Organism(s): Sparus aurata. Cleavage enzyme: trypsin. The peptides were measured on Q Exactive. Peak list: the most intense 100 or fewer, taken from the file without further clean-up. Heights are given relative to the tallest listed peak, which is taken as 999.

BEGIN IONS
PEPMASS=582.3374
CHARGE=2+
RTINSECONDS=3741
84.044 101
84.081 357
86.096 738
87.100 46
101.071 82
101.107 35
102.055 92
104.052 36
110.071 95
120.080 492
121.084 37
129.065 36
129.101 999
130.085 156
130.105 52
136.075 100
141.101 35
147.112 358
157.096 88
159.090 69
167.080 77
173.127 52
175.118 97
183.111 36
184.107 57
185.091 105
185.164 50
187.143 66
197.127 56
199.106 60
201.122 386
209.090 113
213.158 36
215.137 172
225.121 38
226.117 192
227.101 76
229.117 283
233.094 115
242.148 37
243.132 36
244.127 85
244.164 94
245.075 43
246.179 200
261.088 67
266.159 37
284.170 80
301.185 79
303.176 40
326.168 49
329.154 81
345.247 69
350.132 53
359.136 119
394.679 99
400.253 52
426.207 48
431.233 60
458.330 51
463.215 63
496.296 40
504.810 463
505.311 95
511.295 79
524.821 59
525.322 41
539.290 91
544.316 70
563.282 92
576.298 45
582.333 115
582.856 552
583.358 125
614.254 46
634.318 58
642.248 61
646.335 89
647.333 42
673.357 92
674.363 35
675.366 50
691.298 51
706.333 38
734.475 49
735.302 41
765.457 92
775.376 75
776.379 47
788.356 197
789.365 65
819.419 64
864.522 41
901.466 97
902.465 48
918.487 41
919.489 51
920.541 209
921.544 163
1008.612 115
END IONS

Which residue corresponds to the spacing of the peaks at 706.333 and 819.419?
gap=113.086; residue=leucine or isoleucine (L/I); residue mass=113.084

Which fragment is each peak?
- 147.11: y1 +K
- 246.18: y2 +V
- 345.25: y3 +V
- 458.33: y4 +L
- 734.48: y6 +YI
- 920.54: y8 +GE
- 524.82: y9++ +K
- 244.13: b2 +DK
- 706.33: b6
- 819.42: b7 +L
- 918.49: b8 +V
- 129.10: y1-H2O
- 130.09: y1-NH3
- 226.12: b2-H2O
- 227.10: b2-NH3
- 901.47: b8-NH3
- 582.33: precursor++
- 350.13: GEY internal
- 463.22: GEYI internal
- 84.04: Imm-E-H2O
- 84.08: Imm-K-NH3
- 86.10: Imm-L/I
- 101.11: Imm-K
- 102.06: Imm-E
- 136.08: Imm-Y
- 87.10: Imm-L/I isotope
- 130.11: y1-H2O isotope
- 525.32: y9++ isotope
- 902.47: b8-NH3 isotope

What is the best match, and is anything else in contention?
DKGEYILVVK
Match confidence: 0.99
Probable co-eluting peptide: GVPIRLEVGPK/2 at m/z 582.86, with b2 157.10, y2 244.16, y3 301.19, y4 400.25, b7 765.46, b8 864.52, b9 921.54, y9 1008.61